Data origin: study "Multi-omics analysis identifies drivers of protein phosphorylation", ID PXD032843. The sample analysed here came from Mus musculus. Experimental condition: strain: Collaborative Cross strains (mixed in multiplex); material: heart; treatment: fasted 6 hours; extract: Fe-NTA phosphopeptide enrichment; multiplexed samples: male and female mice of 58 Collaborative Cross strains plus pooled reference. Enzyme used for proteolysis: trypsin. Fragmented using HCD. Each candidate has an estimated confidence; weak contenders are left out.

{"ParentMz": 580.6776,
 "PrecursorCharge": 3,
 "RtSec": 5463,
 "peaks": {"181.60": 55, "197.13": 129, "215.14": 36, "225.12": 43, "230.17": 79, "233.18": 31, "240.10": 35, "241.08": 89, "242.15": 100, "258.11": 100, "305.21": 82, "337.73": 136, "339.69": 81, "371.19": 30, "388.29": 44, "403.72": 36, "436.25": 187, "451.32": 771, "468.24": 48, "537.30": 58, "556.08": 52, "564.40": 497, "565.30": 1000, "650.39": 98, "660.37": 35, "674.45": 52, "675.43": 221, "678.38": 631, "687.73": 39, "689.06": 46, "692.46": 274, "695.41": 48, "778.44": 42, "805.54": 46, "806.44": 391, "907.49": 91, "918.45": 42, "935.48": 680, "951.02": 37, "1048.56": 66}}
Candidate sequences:
- [TMTpro]-MEIQEIQLK[TMTpro] - 70%
- [TMTpro]-MELQEIQLK[TMTpro] - 30%
These differ only by I and L, which have the same mass.
Neutral mass: 1739.011 Da
Peak labels (first sequence): y(1)+ at 451.32, y(2)+ at 564.40, y(3)+ at 692.46, y(4)+ at 805.54, b(1)+ at 436.25, b(2)+ at 565.30, b(3)+ at 678.38, b(4)+ at 806.44, b(5)+ at 935.48, b(6)+ at 1048.56, y(3)-H2O+ at 674.45, y(3)-NH3+ at 675.43, b(3)-H2O+ at 660.37, b(5)-NH3+ at 918.45, a(2)+ at 537.30, a(3)+ at 650.39, a(4)+ at 778.44, a(5)+ at 907.49, QE-H2O internal at 240.10, IQ internal at 242.15, QE internal at 258.11, EIQ internal at 371.19, cleaved tag at 305.21